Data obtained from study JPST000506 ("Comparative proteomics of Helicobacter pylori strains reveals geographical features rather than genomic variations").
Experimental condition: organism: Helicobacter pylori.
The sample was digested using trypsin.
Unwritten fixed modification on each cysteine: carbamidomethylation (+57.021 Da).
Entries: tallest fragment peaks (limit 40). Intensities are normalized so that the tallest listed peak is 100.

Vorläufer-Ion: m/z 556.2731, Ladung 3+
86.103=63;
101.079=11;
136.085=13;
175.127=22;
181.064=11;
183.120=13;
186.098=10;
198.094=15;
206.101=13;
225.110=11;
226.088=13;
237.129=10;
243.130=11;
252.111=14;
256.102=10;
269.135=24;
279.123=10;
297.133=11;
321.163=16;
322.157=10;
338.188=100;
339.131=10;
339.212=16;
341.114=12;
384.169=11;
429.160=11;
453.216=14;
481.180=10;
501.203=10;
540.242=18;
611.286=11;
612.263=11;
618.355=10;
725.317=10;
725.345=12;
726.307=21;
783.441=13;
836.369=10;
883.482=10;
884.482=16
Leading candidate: IANGADSALQNASDYR isolated at M+1
Probability correct: 0.75
Alternatives: IANGADSALQSVSDYR [0.15]
More than one peptide fits the precursor and some of the fragments.
Fragment assignments for the first candidate:
86.103=63 [?];
101.079=11 [?];
136.085=13 [?];
175.127=22 [?];
181.064=11 [?];
183.120=13 [?];
186.098=10 [?];
198.094=15 [?];
206.101=13 [?];
225.110=11 [?];
226.088=13 [?];
237.129=10 [?];
243.130=11 [?];
252.111=14 [?];
256.102=10 [?];
269.135=24 [?];
279.123=10 [?];
297.133=11 [y5-H2O(2+)];
321.163=16 [y2-NH3];
322.157=10 [?];
338.188=100 [y2];
339.131=10 [?];
339.212=16 [?];
341.114=12 [?];
384.169=11 [?];
429.160=11 [?];
453.216=14 [y3];
481.180=10 [?];
501.203=10 [?];
540.242=18 [y4];
611.286=11 [y5];
612.263=11 [b7-NH3];
618.355=10 [?];
725.317=10 [y6];
725.345=12 [?];
726.307=21 [?];
783.441=13 [?];
836.369=10 [y7-NH3];
883.482=10 [?];
884.482=16 [?]